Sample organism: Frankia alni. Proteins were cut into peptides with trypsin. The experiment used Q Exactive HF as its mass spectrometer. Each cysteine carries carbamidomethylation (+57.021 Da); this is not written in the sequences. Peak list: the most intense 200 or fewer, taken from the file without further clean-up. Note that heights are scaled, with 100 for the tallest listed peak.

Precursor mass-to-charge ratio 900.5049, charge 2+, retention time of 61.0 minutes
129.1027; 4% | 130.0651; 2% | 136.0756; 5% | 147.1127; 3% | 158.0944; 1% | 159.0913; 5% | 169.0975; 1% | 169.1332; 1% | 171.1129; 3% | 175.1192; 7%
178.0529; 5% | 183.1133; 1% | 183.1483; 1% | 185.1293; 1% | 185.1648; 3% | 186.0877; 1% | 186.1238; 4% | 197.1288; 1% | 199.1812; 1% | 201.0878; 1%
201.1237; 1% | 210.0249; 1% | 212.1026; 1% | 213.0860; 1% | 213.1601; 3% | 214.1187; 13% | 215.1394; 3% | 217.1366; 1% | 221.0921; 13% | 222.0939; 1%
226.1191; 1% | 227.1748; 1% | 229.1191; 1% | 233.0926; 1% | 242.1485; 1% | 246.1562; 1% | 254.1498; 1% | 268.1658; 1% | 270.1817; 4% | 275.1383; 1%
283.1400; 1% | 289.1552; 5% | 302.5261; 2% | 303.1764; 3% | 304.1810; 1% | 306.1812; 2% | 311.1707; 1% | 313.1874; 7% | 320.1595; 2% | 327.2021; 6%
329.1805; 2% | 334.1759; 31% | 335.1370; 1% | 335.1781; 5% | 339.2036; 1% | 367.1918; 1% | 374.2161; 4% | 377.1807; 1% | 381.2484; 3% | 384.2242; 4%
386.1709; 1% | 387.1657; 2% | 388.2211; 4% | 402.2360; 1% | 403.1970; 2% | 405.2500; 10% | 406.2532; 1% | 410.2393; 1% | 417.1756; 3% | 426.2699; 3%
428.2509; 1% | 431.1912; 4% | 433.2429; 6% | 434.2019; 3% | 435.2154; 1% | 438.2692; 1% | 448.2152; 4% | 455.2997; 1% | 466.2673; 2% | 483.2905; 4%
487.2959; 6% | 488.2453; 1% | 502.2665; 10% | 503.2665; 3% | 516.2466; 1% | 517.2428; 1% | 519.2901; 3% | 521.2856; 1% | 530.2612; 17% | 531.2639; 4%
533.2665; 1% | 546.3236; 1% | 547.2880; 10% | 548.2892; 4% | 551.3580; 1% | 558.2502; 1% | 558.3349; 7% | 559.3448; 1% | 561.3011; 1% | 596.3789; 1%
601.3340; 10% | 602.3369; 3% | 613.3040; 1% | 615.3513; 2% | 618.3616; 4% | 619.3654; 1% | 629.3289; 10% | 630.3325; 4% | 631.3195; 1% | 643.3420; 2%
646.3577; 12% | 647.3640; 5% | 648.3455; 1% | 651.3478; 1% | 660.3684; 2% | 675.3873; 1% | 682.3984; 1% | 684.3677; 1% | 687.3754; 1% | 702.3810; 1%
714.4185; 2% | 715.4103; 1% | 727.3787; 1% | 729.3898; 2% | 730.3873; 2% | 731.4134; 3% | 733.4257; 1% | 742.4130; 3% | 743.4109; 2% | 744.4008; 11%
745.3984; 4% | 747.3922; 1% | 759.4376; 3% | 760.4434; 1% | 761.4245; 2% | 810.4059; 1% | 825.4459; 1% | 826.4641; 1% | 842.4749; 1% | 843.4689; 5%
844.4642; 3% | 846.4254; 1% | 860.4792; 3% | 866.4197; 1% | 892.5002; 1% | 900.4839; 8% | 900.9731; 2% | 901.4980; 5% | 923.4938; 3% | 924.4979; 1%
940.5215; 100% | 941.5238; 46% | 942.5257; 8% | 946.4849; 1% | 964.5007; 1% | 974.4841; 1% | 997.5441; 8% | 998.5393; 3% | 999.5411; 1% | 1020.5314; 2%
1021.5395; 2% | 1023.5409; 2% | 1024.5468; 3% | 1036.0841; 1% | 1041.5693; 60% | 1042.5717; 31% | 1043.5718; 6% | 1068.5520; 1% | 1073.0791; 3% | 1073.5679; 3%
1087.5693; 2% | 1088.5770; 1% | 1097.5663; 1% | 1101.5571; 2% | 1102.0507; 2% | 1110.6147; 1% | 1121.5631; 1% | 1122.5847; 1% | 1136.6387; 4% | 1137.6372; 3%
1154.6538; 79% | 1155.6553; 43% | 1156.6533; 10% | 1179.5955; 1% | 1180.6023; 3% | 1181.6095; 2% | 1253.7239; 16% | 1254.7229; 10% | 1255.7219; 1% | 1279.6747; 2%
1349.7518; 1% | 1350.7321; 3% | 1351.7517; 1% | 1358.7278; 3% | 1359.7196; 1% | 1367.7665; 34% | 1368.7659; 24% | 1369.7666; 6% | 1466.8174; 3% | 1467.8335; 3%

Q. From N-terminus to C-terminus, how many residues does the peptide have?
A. Peptide length = 18 residues.

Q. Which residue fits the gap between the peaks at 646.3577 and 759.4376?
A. The difference is 113.0799, which corresponds to leucine or isoleucine (L/I), residue mass 113.0841.

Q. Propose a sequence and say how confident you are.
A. YGLVNVLTPVGEALAGAR (0.99)

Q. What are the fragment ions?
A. imm. Y (136.0756); y1-NH3+ (158.0944); internal-PV-CO (169.1332); internal-GL (171.1129); y1+ (175.1192); internal-AL (185.1293); internal-LV-CO (185.1648); internal-VN-CO (186.1238); internal-PV (197.1288); internal-EA (201.0878); internal-LV (213.1601); internal-VN (214.1187); internal-LT (215.1394); b2+ (221.0921); b2+ isotope (222.0939); internal-LAG (242.1485); y2+ (246.1562); internal-PVG (254.1498); internal-GLV (270.1817); y3+ (303.1764); y3+ isotope (304.1810); a3+ (306.1812); internal-VNV (313.1874); internal-LVN (327.2021); b3+ (334.1759); b3+ isotope (335.1781); y4+ (374.2161); internal-GLVN (384.2242); a4+ (405.2500); a4+ isotope (406.2532); internal-LVNV (426.2699); internal-NVLT (428.2509); b4+ (433.2429); y5+ (487.2959); a5+ (519.2901); y11++ (521.2856); b5-NH3+ (530.2612); b5-NH3+ isotope (531.2639); b5+ (547.2880); b5+ isotope (548.2892); y6+ (558.3349); y13-H2O++ (618.3616); b6-NH3+ (629.3289); b6-NH3+ isotope (630.3325); b6+ (646.3577); b6+ isotope (647.3640); y14-H2O++ (675.3873); y7+ (687.3754); y8-NH3+ (727.3787); b7-NH3+ (742.4130); b7-NH3+ isotope (743.4109); y8+ (744.4008); y8+ isotope (745.3984); b7+ (759.4376); b7+ isotope (760.4434); b8-H2O+ (842.4749); y9+ (843.4689); y10-NH3+ (923.4938); y10-NH3+ isotope (924.4979); y10+ (940.5215); y10+ isotope (941.5238); y10+ 2nd isotope (942.5257); y11-NH3+ (1024.5468); y11+ (1041.5693); y11+ isotope (1042.5717); y11+ 2nd isotope (1043.5718); y12-H2O+ (1136.6387); y12-H2O+ isotope (1137.6372); y12+ (1154.6538); y12+ isotope (1155.6553); y12+ 2nd isotope (1156.6533); y13+ (1253.7239); y13+ isotope (1254.7229); y13+ 2nd isotope (1255.7219); y14-H2O+ (1349.7518); y14-NH3+ (1350.7321); y14+ (1367.7665); y14+ isotope (1368.7659); y14+ 2nd isotope (1369.7666)

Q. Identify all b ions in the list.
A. b2, b3, b4, b5, b6 and b7.